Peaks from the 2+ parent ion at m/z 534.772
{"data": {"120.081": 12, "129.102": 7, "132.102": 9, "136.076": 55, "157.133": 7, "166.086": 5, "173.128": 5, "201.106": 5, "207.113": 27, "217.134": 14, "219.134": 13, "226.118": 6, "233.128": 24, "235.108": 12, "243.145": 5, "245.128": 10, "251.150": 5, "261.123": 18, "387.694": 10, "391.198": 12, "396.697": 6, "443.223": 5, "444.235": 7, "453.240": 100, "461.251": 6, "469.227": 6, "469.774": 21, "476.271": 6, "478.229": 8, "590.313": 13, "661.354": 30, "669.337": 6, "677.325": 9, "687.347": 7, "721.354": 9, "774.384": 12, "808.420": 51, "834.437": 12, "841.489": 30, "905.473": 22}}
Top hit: YPFANKESI (99%)
Matched intensity: 66% | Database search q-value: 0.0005 | Protein match: Zinc finger MYM-type protein 4 (ZMYM4, Q5VZL5) | Residues: 227-235 | Taxon: Homo sapiens | Neutral mass: 1067.529 Da | Order not shown by the fragments: K6-E7
Annotated peaks:
y8^2 453.240
immonium Y 136.076
y7 808.420
y6 661.354
a2 233.128
y8 905.473
b2 261.123
internal PF-CO 217.134
y2 219.134
y5 590.313
immonium F 120.081
internal PF 245.128
y1 132.102
internal PFANKE 687.347
y8-H2O^2 444.235
internal FANK 461.251
y4 476.271
b8^2 469.227
internal ANKE 443.223
internal NK 243.145

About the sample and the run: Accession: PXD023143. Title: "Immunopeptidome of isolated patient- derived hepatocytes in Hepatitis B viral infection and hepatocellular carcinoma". Derived from Homo sapiens. Sample conditions: extract: HLA-I bound peptides (immunoprecipitation). The peptides under study were measured in the absence of a protease digestion step. The measurements used Orbitrap Fusion Lumos as the mass spectrometer and HCD for fragmentation.